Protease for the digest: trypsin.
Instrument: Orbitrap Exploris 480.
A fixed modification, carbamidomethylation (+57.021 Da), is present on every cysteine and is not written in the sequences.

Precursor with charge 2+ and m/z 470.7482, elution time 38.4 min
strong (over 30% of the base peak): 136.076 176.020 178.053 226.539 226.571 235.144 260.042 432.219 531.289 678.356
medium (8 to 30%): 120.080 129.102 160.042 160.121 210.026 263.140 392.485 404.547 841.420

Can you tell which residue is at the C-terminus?
Arginine, written R.

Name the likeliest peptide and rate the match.
VYFVAGER, 0.99

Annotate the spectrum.
mz,ion
120.080,Imm-F
136.076,Imm-Y
235.144,a2
263.140,b2
432.219,y4
531.289,y5
678.356,y6
841.420,y7

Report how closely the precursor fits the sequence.
The calculated m/z equals 470.7480; accordingly, the error equals +0.5 ppm.

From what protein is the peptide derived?
Alanyl-tRNA editing protein (ENT78_03610, A0A7V4KCD5, Fervidobacterium pennivorans), residues 220 to 227.

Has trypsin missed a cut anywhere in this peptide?
No missed sites.